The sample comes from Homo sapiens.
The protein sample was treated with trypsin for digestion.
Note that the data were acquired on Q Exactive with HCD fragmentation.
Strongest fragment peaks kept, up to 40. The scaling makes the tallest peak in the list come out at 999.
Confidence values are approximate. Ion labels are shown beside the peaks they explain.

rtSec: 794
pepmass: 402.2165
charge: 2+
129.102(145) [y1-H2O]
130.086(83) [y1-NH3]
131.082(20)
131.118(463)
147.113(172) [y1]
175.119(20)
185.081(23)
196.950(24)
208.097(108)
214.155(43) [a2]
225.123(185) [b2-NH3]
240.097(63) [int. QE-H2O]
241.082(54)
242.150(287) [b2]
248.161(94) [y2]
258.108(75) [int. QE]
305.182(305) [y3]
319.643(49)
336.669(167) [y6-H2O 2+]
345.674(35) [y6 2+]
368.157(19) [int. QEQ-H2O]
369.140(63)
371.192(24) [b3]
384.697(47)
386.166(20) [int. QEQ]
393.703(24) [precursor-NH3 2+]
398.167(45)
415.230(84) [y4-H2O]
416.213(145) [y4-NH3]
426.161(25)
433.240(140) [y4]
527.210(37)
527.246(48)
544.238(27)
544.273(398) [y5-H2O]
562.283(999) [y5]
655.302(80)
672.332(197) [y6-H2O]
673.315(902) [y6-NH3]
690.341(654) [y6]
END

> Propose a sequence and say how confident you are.
LQEQGTK (99%)

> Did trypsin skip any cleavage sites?
There are none.

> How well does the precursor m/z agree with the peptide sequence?
Compared with the calculated m/z (402.2165), the error amounts to 0.0 ppm.

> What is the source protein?
Keratin, type II cytoskeletal 5 (KRT5, P13647), residues 203 to 209; the same sequence is also encoded elsewhere (other genes: 3).